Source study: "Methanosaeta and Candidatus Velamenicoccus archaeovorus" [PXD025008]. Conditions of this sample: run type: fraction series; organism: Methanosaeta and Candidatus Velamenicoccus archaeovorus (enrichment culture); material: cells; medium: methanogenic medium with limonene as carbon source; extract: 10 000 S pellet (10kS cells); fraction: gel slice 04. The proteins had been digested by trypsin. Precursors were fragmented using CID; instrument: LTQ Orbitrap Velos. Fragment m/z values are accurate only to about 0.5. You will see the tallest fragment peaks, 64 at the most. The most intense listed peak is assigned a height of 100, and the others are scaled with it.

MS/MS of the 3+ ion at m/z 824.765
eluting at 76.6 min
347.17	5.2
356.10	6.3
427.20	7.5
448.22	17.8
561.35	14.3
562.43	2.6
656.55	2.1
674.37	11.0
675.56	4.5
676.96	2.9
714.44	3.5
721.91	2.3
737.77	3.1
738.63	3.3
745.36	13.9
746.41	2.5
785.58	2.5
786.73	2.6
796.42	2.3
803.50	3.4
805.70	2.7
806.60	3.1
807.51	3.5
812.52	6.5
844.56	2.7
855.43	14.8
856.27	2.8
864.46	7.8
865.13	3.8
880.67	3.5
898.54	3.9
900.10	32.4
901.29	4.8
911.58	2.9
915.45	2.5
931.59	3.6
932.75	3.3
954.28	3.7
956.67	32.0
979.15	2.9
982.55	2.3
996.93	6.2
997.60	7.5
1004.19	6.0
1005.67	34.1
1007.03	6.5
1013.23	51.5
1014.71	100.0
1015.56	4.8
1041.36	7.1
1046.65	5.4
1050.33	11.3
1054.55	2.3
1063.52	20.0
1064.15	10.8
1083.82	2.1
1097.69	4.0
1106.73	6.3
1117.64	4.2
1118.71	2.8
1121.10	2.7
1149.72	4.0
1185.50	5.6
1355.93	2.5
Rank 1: EMLAPTAAIVGMGLADSVALITDGR (near certain, 99%)
Molecular formula: C106H182N28O35S2
Calculated monoisotopic mass: 2471.2764 Da
Explained intensity: 78%
Bond coverage: 20 of 24
Precursor neutral mass: 2471.273 Da
Residues the ladder does not order: E1-M2, P5-T6, G13-L14, S17-V18
Fragment ions: 347.17 y3, 448.22 y4, 561.35 y5, 674.37 y6, 745.36 y7, 931.59 y9, 1046.65 y10, 1117.64 y11, 738.63 y15^2, 915.45 y19^2, 1014.71 y21^2, 1050.33 y22^2, 1106.73 y23^2, 714.44 b7, 785.58 b8, 898.54 b9, 997.60 b10, 1054.55 b11, 1185.50 b12, 864.46 b18^2, 900.10 b19^2, 956.67 b20^2, 1013.23 b21^2, 1063.52 b22^2, 1121.10 b23^2, 1149.72 b24^2, 1005.67 y21-H2O^2, 427.20 b4-H2O, 855.43 b18-H2O^2, 562.43 y5 13C, 675.56 y6 13C, 746.41 y7 13C, 1118.71 y11 13C